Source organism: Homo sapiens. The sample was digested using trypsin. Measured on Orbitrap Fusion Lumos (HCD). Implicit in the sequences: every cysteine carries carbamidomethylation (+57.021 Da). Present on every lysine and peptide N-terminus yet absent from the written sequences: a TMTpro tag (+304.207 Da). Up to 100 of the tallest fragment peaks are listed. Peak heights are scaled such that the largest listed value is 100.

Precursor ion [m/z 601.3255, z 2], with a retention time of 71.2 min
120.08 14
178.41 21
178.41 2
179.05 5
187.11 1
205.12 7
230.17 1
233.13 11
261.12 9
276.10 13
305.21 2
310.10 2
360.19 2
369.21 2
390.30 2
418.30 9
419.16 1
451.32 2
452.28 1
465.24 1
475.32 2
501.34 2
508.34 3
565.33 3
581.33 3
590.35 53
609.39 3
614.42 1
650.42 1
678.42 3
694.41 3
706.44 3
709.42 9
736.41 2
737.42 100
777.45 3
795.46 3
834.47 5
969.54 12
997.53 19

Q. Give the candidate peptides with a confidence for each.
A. LGDFPYVS
ID confidence: firm

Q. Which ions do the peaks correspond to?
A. 120.08 immonium F, 187.11 y2-H2O, 205.12 y2, 233.13 int PY-CO, 261.12 int PY, 305.21 intact tag, 360.19 int PYV, 390.30 a1, 418.30 b1, 465.24 y4, 475.32 b2, 590.35 b3, 709.42 a4, 737.42 b4, 834.47 b5, 969.54 a6, 997.53 b6

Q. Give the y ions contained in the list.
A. y2 and y4.